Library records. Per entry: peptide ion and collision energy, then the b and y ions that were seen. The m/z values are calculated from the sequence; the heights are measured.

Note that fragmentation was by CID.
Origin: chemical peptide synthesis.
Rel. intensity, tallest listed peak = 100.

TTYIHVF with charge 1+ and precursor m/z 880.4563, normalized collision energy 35
265.155	1	y2
366.166	1	b3
402.214	8	y3
479.250	1	b4
515.298	2	y4
616.309	24	b5
678.361	4	y5
715.377	100	b6
779.409	1	y6

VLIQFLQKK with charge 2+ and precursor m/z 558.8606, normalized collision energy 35
213.160	29	b2
275.208	9	y2
326.244	7	b3
332.213	3	y5++
396.242	7	y6++
403.266	9	y3
452.784	100	y7++
454.302	10	b4
509.326	72	y8++
516.350	35	y4
601.371	15	b5
663.419	65	y5
714.455	12	b6
791.477	50	y6
842.513	10	b7
904.561	73	y7
970.608	8	b8
1017.646	2	y8

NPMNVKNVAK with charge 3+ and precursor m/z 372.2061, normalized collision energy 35
147.113	3	y1
159.113	1	y3++
212.103	3	b2
216.134	1	y4++
218.150	2	y2
280.182	4	y5++
317.218	1	y3
329.716	2	y6++
343.143	1	b3
386.737	4	y7++
399.700	1	b7++
431.261	4	y4
449.234	1	b8++
452.258	38	y8++
457.186	2	b4
484.753	9	b9++
500.784	100	y9++
556.255	1	b5
559.356	1	y5
658.425	1	y6
684.350	1	b6
772.468	1	y7
798.393	1	b7
897.461	1	b8

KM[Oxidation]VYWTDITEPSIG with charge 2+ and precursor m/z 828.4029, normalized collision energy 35
276.138	1	b2
276.155	1	y3
373.208	60	y4
375.206	2	b3
502.251	4	y5
527.257	5	b8++
538.269	4	b4
577.781	1	b9++
603.298	10	y6
642.302	6	b10++
690.829	5	b11++
716.383	9	y7
724.349	13	b5
734.345	10	b12++
790.887	82	b13++
831.409	1	y8
932.457	6	y9
940.423	5	b7
1053.507	21	b8
1118.536	3	y10
1154.555	9	b9
1281.600	2	y11
1283.598	100	b10
1380.650	1	b11
1380.668	1	y12
1467.682	1	b12